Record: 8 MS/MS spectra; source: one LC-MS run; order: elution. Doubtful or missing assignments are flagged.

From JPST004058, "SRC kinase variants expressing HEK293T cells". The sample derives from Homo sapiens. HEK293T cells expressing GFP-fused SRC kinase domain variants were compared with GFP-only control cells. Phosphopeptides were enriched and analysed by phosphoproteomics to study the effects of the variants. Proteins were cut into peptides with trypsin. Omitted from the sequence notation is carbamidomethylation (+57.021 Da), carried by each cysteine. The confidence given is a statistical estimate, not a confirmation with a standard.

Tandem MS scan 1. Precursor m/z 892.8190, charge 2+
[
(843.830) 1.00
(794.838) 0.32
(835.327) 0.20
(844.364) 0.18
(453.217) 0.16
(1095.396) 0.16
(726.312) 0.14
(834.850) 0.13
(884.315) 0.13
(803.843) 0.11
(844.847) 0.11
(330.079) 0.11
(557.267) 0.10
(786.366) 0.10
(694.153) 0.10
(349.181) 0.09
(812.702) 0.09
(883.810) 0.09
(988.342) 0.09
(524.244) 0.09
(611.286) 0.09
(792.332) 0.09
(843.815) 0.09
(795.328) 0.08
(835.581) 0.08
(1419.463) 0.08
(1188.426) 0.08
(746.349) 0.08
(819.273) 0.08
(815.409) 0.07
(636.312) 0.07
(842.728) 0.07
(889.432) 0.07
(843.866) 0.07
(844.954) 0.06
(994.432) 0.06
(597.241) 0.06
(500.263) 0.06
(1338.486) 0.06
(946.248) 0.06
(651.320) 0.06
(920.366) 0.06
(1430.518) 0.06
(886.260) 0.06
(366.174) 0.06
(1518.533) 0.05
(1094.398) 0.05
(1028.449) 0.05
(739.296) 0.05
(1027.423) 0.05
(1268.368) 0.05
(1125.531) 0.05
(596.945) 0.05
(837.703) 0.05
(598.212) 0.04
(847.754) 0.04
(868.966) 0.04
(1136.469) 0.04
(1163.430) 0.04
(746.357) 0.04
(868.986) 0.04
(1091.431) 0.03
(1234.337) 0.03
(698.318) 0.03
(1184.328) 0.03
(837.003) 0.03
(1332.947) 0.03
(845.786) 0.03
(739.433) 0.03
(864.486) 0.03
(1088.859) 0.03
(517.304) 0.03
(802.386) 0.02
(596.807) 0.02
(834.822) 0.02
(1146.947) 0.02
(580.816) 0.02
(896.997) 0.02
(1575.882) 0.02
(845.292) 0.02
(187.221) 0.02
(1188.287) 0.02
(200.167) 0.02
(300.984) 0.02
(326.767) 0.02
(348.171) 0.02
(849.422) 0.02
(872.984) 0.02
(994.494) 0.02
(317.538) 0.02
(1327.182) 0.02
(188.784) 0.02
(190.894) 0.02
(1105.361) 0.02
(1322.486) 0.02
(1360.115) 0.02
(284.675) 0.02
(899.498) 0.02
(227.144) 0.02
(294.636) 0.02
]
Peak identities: 348.171 -> b3-H2O, 349.181 -> y3, 366.174 -> b3, 453.217 -> b4, 524.244 -> b5, 815.409 -> y8-H3PO4, 843.830 -> prec-H3PO4++, 883.810 -> prec-H2O++, 884.315 -> prec-NH3++, 1094.398 -> y9, 1163.430 -> y10-H3PO4, 1268.368 -> b10, 1338.486 -> b12-H3PO4, 1419.463 -> y12, 1518.533 -> y13
Rank 1: HEVSAS[+79.9663]T[+79.9663]QST[+79.9663]PASSR
Conf.: 0.20
Other possibilities: HEVSAS[+79.9663]T[+79.9663]QS[+79.9663]TPASSR (prob. 0.20); HEVSAS[+79.9663]TQS[+79.9663]T[+79.9663]PASSR (prob. 0.15); HEVSAS[+79.9663]TQST[+79.9663]PAS[+79.9663]SR (prob. 0.05)

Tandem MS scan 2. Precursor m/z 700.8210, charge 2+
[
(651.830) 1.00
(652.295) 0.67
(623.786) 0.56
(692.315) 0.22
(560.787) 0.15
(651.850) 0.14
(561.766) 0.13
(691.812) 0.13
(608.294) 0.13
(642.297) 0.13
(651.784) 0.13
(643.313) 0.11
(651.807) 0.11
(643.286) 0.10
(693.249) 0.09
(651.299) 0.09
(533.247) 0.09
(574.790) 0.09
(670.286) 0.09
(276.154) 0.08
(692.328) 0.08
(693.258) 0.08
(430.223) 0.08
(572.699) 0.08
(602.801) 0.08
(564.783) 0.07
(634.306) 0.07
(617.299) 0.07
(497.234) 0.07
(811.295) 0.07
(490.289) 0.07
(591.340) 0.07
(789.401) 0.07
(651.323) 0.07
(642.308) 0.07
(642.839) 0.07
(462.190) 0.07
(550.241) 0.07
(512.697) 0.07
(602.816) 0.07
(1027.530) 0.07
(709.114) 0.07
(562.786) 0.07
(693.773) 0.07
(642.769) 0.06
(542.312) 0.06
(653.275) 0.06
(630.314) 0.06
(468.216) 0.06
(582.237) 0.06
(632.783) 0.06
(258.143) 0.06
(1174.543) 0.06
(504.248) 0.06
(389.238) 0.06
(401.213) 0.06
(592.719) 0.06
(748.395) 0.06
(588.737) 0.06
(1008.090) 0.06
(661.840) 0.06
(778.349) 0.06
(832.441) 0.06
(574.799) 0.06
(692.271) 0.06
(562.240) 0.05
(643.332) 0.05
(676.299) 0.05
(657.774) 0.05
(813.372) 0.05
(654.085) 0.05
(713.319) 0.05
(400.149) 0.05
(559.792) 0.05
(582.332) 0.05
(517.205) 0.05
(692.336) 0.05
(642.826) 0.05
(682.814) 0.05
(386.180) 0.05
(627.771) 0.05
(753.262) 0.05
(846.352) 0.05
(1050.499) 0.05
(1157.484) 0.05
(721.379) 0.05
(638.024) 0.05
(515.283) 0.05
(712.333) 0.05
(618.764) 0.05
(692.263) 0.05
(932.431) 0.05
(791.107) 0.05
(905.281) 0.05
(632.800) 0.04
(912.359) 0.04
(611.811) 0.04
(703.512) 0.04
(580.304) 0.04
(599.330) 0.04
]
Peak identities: 258.143 -> y2-H2O, 276.154 -> y2, 389.238 -> y3, 490.289 -> y4, 497.234 -> b5-NH3, 559.792 -> y10-H3PO4++, 591.340 -> y5, 618.764 -> b11-H2O++, 627.771 -> b11++, 643.286 -> y11-H2O++, 651.830 -> prec-H3PO4++, 652.295 -> y11++, 691.812 -> prec-H2O++, 692.315 -> prec-NH3++, 712.333 -> b7-H3PO4, 789.401 -> y7-H3PO4, 813.372 -> b8-H3PO4
Rank 1: PSNSKS[+79.9663]ETTLEK
Conf.: 0.70
Other possibilities: PSNS[+79.9663]KSETTLEK (prob. 0.25)

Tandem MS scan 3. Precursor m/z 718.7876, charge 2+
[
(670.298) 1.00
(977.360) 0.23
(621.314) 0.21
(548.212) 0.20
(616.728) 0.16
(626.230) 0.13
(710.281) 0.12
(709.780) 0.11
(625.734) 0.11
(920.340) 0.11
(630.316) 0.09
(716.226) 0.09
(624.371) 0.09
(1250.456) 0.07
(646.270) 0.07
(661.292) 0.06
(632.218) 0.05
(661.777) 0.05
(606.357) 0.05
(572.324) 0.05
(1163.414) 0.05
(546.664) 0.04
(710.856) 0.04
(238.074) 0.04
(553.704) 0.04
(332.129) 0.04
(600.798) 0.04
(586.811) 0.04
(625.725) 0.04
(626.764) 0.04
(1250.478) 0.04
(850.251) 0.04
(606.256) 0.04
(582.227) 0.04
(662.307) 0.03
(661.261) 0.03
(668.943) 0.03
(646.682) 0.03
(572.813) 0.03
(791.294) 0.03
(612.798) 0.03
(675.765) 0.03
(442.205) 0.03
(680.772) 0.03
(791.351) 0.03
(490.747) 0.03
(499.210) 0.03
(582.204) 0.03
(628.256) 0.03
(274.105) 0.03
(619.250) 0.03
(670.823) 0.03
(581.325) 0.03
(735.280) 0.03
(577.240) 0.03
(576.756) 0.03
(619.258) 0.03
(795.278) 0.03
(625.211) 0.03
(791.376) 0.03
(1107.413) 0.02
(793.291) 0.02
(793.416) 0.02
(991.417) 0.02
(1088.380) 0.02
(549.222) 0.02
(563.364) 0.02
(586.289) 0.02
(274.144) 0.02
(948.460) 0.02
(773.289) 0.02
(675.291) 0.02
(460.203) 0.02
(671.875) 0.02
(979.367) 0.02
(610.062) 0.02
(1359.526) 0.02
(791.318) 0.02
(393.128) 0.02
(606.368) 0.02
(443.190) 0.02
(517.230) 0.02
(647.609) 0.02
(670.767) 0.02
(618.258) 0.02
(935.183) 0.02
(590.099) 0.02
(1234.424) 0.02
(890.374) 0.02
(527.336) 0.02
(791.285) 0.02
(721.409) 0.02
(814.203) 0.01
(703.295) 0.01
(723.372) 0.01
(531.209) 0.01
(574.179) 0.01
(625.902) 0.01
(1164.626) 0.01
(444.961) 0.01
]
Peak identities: 274.105 -> internal SGE, 274.144 -> b3, 460.203 -> b5, 499.210 -> b6-H2O, 517.230 -> b6, 548.212 -> y4, 553.704 -> y10++, 582.227 -> y11++, 616.728 -> y12-H2O++, 619.250 -> y5, 625.734 -> y12++, 626.230 -> y12++ 13C, 628.256 -> b7-H2O, 646.270 -> b7, 675.291 -> a8, 703.295 -> b8, 709.780 -> prec-H2O++, 710.281 -> prec-NH3++, 773.289 -> y7-H2O, 791.294 -> y7, 920.340 -> y8, 977.360 -> y9, 1088.380 -> y10-H2O, 1163.414 -> y11, 1250.456 -> y12
Rank 1: SVSGEGEGDATY[+79.9663]GK
Conf.: 0.99
Modifications: phosphorylation on Y12; Elemental formula: C55H86N15O28P; Cleavages seen: 9 of 13; Specificity: one end was not made by the enzyme

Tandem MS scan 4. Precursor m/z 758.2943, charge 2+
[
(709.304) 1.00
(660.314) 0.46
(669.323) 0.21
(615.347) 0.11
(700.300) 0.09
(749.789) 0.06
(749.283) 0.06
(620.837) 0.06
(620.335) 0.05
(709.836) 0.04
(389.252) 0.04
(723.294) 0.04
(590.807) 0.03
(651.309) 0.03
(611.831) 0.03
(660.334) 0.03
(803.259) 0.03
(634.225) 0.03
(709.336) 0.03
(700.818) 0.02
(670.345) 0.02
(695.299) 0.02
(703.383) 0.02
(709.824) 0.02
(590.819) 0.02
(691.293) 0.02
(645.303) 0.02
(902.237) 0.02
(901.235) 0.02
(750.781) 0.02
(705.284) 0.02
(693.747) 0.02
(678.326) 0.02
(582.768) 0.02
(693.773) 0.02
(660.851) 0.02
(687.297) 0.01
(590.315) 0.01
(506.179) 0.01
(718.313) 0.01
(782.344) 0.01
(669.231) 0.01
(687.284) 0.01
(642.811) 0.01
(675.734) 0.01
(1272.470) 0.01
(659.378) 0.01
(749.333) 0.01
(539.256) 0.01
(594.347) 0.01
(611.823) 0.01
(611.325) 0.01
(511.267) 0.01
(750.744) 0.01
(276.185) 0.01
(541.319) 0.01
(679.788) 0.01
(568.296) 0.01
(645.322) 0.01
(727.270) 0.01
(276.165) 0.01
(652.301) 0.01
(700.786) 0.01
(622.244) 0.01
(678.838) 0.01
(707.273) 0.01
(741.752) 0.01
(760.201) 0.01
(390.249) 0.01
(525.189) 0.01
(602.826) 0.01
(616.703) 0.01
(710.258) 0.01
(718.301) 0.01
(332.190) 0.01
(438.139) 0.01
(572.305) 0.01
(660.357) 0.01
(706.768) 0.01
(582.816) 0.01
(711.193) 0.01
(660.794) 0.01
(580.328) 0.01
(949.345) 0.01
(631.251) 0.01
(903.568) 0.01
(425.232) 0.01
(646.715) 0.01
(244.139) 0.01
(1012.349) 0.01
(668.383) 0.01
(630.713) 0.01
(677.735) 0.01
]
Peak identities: 244.139 -> b2, 276.165 -> y2, 389.252 -> y3, 615.347 -> y5, 622.244 -> b10-H3PO4++, 631.251 -> y10-H3PO4++, 709.304 -> prec-H3PO4++, 749.283 -> prec-H2O++, 749.789 -> prec-NH3++, 782.344 -> y6, 803.259 -> b6-H3PO4, 901.235 -> b6, 902.237 -> b6 13C, 949.345 -> y7
Rank 1: RSS[+79.9663]RS[+79.9663]S[+79.9663]PELTR
Conf.: 0.50
Other possibilities: RS[+79.9663]SRS[+79.9663]S[+79.9663]PELTR (prob. 0.30); RS[+79.9663]S[+79.9663]RSS[+79.9663]PELTR (prob. 0.10)

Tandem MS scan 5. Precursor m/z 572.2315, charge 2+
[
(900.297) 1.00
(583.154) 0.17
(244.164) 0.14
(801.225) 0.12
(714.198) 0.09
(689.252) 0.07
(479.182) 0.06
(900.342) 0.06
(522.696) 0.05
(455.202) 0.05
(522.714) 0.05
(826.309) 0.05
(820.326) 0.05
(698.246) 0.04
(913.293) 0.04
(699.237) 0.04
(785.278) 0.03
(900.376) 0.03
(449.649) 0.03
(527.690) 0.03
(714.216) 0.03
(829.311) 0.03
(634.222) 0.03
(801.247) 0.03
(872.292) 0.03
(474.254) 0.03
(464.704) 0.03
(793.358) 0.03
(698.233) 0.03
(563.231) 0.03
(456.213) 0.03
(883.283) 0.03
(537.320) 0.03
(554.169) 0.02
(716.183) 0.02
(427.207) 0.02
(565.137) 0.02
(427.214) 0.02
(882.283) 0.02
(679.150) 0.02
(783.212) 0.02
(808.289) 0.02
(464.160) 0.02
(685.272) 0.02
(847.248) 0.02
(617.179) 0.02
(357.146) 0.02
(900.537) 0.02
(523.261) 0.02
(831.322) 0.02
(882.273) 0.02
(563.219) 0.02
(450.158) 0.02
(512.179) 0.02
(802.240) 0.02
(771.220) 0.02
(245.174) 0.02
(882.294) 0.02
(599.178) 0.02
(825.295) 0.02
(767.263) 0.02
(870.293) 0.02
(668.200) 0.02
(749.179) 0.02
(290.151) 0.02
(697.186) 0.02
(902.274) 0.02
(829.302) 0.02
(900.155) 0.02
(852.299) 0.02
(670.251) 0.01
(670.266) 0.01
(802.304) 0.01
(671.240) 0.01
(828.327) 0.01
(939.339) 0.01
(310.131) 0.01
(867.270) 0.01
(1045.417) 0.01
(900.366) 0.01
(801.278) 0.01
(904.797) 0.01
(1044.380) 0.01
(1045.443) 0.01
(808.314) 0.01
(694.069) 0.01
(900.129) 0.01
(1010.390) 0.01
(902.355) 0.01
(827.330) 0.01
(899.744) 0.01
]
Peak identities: 244.164 -> y2, 290.151 -> a3, 427.214 -> a4, 455.202 -> b4, 479.182 -> y7++, 522.696 -> y8++, 563.231 -> prec-H2O++, 583.154 -> internal HY[+79.9663]SD, 671.240 -> y5-H2O, 689.252 -> y5, 698.233 -> b5, 767.263 -> b6-H2O, 785.278 -> b6, 808.314 -> y6-H2O, 826.309 -> y6, 872.292 -> a7, 882.283 -> b7-H2O, 900.297 -> b7, 939.339 -> y7-H2O, 1044.380 -> y8
Rank 1: VSMHY[+79.9663]SDPK
Conf.: 0.99
Modifications: phosphorylation on Y5; Elemental formula: C46H71N12O18PS; Cleavages seen: 7 of 8

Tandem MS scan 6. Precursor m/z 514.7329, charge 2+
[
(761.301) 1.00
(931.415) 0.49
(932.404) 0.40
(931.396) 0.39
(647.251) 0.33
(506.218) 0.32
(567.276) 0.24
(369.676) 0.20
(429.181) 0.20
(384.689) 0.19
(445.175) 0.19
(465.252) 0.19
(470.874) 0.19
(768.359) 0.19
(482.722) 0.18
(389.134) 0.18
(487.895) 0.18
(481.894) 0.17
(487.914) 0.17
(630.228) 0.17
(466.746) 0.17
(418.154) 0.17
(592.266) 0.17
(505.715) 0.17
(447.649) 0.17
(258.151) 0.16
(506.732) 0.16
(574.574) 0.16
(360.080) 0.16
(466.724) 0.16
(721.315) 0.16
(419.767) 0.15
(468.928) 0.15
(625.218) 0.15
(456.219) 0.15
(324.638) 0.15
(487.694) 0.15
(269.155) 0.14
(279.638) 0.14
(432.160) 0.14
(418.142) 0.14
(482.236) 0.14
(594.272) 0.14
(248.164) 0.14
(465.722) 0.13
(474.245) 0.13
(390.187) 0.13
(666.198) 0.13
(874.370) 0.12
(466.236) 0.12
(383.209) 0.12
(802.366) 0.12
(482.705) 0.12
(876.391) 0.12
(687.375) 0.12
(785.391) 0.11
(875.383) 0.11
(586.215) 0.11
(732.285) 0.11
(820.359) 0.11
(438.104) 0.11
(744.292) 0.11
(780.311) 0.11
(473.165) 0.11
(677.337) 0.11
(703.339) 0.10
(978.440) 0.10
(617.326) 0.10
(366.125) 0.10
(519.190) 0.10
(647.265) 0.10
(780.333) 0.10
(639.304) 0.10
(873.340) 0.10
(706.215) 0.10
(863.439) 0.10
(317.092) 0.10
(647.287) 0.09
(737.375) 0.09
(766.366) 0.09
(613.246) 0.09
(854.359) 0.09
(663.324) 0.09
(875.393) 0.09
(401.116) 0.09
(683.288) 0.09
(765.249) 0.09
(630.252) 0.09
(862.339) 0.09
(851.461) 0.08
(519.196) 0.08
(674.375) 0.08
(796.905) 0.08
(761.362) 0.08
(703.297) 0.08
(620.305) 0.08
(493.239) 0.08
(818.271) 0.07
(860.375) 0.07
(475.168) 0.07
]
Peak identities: 401.116 -> y2-NH3, 418.154 -> y2, 429.181 -> y6-NH3++, 493.239 -> b5-NH3, 506.218 -> prec-NH3++, 519.196 -> y3, 630.228 -> y4-NH3, 647.251 -> y4, 761.301 -> y5, 854.359 -> b7, 874.370 -> y6, 931.396 -> y7, 932.404 -> y7 13C
Rank 1: PGINQTY[+79.9663]R
Conf.: 0.99
Modifications: phosphorylation on Y7; Elemental formula: C41H66N13O16P; Cleavages seen: 7 of 7

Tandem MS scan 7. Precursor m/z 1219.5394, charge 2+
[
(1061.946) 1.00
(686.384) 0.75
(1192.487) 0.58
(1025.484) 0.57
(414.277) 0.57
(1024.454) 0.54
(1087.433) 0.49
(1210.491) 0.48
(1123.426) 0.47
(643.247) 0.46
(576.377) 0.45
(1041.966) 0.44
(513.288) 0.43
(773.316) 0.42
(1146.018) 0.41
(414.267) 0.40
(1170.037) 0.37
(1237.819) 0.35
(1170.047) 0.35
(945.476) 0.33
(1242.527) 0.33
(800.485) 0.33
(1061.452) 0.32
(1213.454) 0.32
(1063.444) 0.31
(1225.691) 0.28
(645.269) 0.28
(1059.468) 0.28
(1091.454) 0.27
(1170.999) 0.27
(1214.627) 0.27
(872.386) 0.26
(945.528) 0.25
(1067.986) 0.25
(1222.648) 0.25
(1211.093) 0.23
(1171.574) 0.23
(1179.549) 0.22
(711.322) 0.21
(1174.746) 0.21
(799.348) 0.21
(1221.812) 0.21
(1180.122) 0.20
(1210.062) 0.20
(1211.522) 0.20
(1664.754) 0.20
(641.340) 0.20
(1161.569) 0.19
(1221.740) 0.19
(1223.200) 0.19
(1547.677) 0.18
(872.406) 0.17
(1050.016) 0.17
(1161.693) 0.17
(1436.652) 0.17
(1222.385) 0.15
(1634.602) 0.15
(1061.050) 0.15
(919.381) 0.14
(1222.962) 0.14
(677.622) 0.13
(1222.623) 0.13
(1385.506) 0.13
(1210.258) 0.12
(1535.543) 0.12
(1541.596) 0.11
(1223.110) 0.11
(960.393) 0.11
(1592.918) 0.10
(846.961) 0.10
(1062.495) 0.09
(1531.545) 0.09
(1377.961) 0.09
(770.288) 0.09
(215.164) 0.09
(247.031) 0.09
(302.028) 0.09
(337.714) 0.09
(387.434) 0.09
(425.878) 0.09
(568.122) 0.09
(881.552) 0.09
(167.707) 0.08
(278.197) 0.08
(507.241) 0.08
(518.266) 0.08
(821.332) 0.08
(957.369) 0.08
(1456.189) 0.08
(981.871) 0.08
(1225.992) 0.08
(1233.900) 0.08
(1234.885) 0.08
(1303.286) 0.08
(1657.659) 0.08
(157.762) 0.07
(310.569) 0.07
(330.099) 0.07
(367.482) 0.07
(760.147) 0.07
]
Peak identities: 414.267 -> y4, 645.269 -> b7, 686.384 -> y7, 773.316 -> b8, 872.386 -> b9, 945.476 -> y10, 1024.454 -> y21++, 1059.468 -> y22-NH3++, 1067.986 -> y22++, 1170.047 -> prec-H3PO4++, 1436.652 -> y15, 1547.677 -> y16-H2O, 1664.754 -> y17
Rank 1: ACASPSAQVEGS[+79.9663]PVAGSDGSQPAVK with an M+1 precursor
Conf.: 0.50

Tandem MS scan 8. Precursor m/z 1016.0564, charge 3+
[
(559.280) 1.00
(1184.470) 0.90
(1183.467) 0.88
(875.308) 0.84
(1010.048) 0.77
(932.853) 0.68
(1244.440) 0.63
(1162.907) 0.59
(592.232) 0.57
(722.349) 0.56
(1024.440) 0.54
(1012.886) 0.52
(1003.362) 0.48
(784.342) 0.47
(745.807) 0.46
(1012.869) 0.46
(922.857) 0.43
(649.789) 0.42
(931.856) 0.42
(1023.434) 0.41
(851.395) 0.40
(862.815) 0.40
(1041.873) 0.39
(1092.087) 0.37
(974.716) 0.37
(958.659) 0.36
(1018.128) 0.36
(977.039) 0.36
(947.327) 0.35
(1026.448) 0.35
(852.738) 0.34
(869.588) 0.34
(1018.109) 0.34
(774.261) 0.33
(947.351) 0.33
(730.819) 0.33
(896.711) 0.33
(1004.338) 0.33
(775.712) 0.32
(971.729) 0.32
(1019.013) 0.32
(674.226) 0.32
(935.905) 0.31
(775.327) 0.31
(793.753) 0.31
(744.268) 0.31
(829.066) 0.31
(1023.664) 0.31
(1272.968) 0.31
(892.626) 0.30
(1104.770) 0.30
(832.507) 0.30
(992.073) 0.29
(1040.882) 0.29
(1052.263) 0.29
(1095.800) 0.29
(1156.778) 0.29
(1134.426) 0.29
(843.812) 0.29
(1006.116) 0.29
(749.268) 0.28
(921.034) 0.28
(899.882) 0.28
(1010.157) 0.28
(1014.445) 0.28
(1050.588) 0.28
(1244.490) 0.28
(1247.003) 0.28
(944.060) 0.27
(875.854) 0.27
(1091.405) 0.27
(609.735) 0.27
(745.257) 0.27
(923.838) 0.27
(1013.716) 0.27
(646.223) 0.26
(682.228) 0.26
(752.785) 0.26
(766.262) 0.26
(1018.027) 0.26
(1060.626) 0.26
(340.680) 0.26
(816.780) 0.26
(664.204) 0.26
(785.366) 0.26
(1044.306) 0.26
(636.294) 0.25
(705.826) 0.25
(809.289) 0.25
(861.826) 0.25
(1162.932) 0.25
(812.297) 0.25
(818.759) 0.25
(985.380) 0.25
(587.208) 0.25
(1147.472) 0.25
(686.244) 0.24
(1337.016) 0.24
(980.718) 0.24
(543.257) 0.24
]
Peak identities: 559.280 -> y5, 592.232 -> y10++, 646.223 -> b6, 722.349 -> y6, 818.759 -> b15++, 851.395 -> y7, 875.308 -> b16++, 922.857 -> b17-H2O++, 931.856 -> b17++, 947.327 -> b9, 1003.362 -> b18-NH3++, 1010.048 -> prec-NH3+++, 1023.434 -> y9, 1024.440 -> y9 13C, 1183.467 -> y10, 1184.470 -> y10 13C
Rank 1: DKDDDGGEDDDANCNLICGDEYGPETR with an M+1 precursor
Conf.: 0.55
Other possibilities: DKDDDGGEDDDAN[+0.9840]CNLICGDEYGPETR (prob. 0.20); DKDDDGGEDDDANCN[+0.9840]LICGDEYGPETR (prob. 0.10)